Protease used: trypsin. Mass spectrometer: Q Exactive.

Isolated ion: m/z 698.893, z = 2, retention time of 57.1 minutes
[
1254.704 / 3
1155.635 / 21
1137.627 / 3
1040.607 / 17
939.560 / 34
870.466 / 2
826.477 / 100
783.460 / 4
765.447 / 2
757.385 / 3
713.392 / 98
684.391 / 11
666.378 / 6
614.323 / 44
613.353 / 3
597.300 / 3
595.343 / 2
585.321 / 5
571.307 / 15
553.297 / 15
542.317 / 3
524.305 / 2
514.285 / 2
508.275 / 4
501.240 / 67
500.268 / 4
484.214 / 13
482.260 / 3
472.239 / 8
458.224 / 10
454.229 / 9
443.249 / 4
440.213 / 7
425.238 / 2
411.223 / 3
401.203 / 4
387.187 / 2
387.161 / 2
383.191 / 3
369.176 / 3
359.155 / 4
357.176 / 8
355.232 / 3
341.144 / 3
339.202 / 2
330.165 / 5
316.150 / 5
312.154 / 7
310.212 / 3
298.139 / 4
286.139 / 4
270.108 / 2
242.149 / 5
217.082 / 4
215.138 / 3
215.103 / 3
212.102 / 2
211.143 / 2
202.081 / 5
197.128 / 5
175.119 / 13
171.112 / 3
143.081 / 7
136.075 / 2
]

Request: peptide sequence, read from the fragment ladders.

The neutral mass of the precursor (m/z 698.893, 2+) is 1395.771 Da.

y ions read from the C-terminal end; the starting point is water plus a proton (19.018):
y1 175.119: +156.101 = R
y 501.240: +326.121 = tentatively Y + Y
y 614.323: +113.083 = L/I
y 713.392: +99.069 = V
y 826.477: +113.085 = L/I
y 939.560: +113.083 = L/I
y 1040.607: +101.047 = T
y 1155.635: +115.028 = D
y 1254.704: +99.069 = V
Last y ion to MH+: 142.07 = tentatively A + A

b series, reading in from the N-terminus, initial value a proton (1.007):
b2 143.081: +142.074 = tentatively A + A
b3 242.149: +99.068 = V
b4 357.176: +115.027 = D
b5 458.224: +101.048 = T
b6 571.307: +113.083 = L/I
b7 684.391: +113.084 = L/I
b8 783.460: +99.069 = V

The steps fix [142.074 Da]VDTLLVL[326.121 Da]R, where a mass stands for residues that they leave open. L stands for leucine or isoleucine, which have the same mass.

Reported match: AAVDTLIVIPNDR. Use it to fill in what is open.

142.074 Da is AA, whose residues add up to 142.074.
326.121 Da is PND, whose residues add up to 326.123.
Total: 1395.772 Da calculated, 1395.771 Da from the precursor.

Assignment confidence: firm
Peak identities: y7 = 826.477; y6 = 713.392; y4 = 501.240; y5 = 614.323; y8 = 939.560; y10 = 1155.635; y9 = 1040.607; b6 = 571.307; b6-H2O = 553.297; y4-NH3 = 484.214; y1 = 175.119; b7 = 684.391; b5 = 458.224; b4 = 357.176; int. DTL-H2O = 312.154; b5-H2O = 440.213; b2 = 143.081; b7-H2O = 666.378; b3 = 242.149; int. DTL = 330.165; int. TL-H2O = 197.128; int. VDT = 316.150; int. VDT-H2O = 298.139; int. DT = 217.082; int. AVD = 286.139; int. DTLI = 443.249; b8 = 783.460; int. VIP = 310.212; int. VD = 215.103; int. AV = 171.112; int. TL = 215.138; y10-H2O = 1137.627; y5-NH3 = 597.300; y11 = 1254.704; int. PN = 212.102; int. AVDT = 387.187; b8-H2O = 765.447; int. IP = 211.143; y3-NH3 = 387.161